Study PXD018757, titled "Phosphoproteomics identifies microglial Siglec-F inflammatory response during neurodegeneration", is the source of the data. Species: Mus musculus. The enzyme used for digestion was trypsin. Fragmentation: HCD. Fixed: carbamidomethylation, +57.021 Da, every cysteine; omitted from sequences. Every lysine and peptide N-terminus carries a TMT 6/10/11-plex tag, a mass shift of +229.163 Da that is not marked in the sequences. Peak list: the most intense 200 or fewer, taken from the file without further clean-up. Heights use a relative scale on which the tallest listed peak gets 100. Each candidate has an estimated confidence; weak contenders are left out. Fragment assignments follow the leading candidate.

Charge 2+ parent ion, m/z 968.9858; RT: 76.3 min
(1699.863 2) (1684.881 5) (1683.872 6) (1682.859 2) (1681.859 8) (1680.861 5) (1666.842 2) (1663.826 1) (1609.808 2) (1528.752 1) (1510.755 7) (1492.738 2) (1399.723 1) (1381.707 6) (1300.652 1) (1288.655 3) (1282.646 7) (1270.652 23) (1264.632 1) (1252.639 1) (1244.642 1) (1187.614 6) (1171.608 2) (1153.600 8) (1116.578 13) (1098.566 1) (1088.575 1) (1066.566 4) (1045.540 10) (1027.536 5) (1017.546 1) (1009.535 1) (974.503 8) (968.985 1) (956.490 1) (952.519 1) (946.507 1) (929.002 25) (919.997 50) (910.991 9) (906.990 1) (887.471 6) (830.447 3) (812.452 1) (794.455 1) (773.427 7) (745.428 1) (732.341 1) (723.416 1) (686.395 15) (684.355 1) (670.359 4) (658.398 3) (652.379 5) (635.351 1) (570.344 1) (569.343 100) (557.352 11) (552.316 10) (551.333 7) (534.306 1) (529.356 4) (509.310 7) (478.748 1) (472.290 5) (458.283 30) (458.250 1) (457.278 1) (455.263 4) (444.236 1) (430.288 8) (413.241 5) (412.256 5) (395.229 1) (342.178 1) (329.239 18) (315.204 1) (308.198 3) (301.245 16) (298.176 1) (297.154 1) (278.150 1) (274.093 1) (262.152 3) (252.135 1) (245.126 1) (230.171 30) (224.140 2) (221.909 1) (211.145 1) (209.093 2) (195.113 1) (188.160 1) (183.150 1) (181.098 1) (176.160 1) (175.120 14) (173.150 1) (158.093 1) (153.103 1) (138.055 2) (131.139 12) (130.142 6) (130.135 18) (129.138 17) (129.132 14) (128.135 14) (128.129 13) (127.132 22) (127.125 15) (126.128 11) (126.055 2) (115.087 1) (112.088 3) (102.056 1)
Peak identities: 102.056 is immonium E | 112.088 is immonium R-17 | 126.128 is tag reporter | 127.125 is tag reporter | 127.132 is tag reporter | 128.129 is tag reporter | 128.135 is tag reporter | 129.132 is tag reporter | 129.138 is tag reporter | 130.135 is tag reporter | 130.142 is tag reporter | 131.139 is tag reporter | 158.093 is y1-17 | 175.120 is y1 | 183.150 is internal-PL-28 | 195.113 is internal-PP | 211.145 is internal-PL | 230.171 is tag ion | 245.126 is y2-17 | 262.152 is y2 | 298.176 is internal-PLS | 301.245 is a1 | 308.198 is internal-PPL | 329.239 is b1 | 395.229 is internal-PPLS | 430.288 is a2 | 455.263 is y4-17 | 458.283 is b2 | 472.290 is y4 | 529.356 is a3 | 551.333 is y5-18 | 552.316 is y5-17 | 557.352 is b3 | 569.343 is y5 | 570.344 is y5 13C | 652.379 is y6-98 | 658.398 is a4 | 686.395 is b4 | 723.416 is y7-98 | 732.341 is y6-18 | 745.428 is a5 | 773.427 is b5 | 794.455 is y8-98 | 830.447 is b6 | 887.471 is b7 | 919.997 is prec-98^2 | 946.507 is a8 | 952.519 is y10-98 | 956.490 is b8-18 | 968.985 is prec^2 | 974.503 is b8 | 1017.546 is a9 | 1027.536 is b9-18 | 1045.540 is b9 | 1066.566 is y12-98 | 1088.575 is a10 | 1098.566 is b10-18 | 1116.578 is b10 | 1153.600 is y13-98 | 1187.614 is b11 | 1270.652 is b12-98 | 1282.646 is y14-98 | 1381.707 is y15-98 | 1510.755 is y16-98
Proposed peptide: VEVESGGSAAAT[Phospho]PPLSR - very high
PTMs: phosphorylation on T12
Precursor mass error: +3.3 ppm
Explained intensity: 82%
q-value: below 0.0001
Protein: TSC22 domain family protein 4 (Tsc22d4, Q9EQN3)
Protein's organism: Mus musculus
Precursor neutral mass: 1935.957 Da